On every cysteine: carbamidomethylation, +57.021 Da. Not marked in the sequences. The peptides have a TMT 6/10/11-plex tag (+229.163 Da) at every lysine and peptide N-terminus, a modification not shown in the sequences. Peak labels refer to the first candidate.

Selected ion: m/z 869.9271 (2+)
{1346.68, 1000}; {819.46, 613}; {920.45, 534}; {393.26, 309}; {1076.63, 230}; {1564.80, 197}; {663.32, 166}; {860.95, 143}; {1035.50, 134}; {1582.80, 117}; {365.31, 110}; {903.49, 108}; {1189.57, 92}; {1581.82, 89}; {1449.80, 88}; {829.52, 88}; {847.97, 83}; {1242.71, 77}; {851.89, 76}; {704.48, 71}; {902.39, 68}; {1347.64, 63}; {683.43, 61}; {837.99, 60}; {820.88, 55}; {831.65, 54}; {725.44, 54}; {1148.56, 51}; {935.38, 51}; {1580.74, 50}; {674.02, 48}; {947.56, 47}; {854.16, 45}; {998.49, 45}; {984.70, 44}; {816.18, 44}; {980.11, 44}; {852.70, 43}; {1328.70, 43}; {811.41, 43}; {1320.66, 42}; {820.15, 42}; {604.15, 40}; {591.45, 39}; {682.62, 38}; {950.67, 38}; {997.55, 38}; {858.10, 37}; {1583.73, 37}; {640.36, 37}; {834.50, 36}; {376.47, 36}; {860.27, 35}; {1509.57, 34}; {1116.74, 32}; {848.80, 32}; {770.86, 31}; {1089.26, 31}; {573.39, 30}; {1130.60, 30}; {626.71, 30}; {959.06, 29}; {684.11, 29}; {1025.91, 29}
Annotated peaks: 663.32 (y5), 920.45 (y7), 1035.50 (y8), 1148.56 (y9), 1346.68 (y11), 674.02 (y11(2+)), 393.26 (b1), 591.45 (b3), 704.48 (b4), 819.46 (b5), 947.56 (b6), 1076.63 (b7), 1189.57 (b8), 1320.66 (b9), 1449.80 (b10), 1564.80 (b11), 902.39 (y7-18), 903.49 (y7-17), 1130.60 (y9-18), 1328.70 (y11-18), 573.39 (b3-18), 365.31 (a1), 860.95 (p-18(2+)), 1347.64 (y11 M+1)
First choice: YPTIDQELMEDR - very strong, 99%
Mods: only the fixed ones | Molecular formula: C72[13C]4H120N17[15N]O26S | Error: -2.9 ppm | Matched intensity: 69% | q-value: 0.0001 | Protein match: All-trans-retinol dehydrogenase [NAD(+)] ADH4 (Adh4, Q64563) | Position in protein: 120-131 | Order not fixed by the main ion series: P2-T3

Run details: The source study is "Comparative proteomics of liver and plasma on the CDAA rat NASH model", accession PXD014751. Organism of origin: Rattus norvegicus. Sample conditions: strain: Han Wistar (RjHan:WI); time: 12 weeks on diet; diet: CDAA and CSAA animals mixed in one TMT plex. The sample was digested using trypsin. Which instrument and fragmentation? Orbitrap Fusion Lumos and CID. Expect fragment mass errors of up to 0.5 m/z.